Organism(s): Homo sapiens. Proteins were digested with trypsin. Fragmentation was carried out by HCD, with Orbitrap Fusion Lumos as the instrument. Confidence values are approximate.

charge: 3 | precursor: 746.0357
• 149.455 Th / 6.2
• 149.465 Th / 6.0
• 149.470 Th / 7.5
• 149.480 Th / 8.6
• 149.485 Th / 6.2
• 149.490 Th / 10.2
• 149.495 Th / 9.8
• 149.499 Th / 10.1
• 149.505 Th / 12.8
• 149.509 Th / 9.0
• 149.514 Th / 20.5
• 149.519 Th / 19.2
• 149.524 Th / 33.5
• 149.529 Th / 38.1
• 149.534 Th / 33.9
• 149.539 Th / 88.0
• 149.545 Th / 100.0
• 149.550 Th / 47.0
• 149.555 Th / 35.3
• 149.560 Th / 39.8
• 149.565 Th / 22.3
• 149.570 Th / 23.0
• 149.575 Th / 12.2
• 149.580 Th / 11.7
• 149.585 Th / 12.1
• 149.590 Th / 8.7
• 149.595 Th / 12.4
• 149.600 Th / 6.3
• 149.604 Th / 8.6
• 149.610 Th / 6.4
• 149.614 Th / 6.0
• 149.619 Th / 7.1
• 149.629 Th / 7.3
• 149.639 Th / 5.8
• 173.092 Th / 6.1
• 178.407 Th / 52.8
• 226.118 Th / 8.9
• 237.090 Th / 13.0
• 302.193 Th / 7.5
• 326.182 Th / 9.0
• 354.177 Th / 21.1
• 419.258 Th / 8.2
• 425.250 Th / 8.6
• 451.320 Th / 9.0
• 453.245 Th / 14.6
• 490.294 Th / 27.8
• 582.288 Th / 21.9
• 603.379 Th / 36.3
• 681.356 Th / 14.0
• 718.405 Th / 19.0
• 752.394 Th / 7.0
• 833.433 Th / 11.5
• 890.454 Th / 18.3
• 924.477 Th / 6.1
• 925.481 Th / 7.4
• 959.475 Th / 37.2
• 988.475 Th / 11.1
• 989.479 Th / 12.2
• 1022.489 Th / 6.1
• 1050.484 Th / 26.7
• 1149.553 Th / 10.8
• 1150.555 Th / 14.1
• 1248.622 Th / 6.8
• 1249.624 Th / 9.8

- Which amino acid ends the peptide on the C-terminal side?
  Alanine (A).

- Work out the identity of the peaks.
  y2-CH4SO at 173.092, y2 at 237.090, b1 at 419.258, b2 at 490.294, b3 at 603.379, b4 at 718.405, b5 at 833.433, b6 at 890.454, y11-CH4SO at 924.477, y11 at 988.475, y11 iso1 at 989.479, a7 at 1022.489, b7 at 1050.484, b8 at 1149.553, b8 iso1 at 1150.555, b9 at 1248.622, b9 iso1 at 1249.624

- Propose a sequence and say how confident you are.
  [TMTpro]-NAIDDGC[Carbamidomethyl]VVPGAGAVEVAM[Oxidation]A
ID confidence: very likely, 95%

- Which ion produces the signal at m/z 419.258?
  m/z 419.258 is identified as b1, representing the first residue (N), charge 1+.

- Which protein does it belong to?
  T-complex protein 1 subunit zeta (CCT6A, P40227), residues 400 to 419.

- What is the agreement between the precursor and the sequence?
  From the calculated m/z, 746.0351, an error of +0.7 ppm follows.

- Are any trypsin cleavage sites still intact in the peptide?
  Count: 0.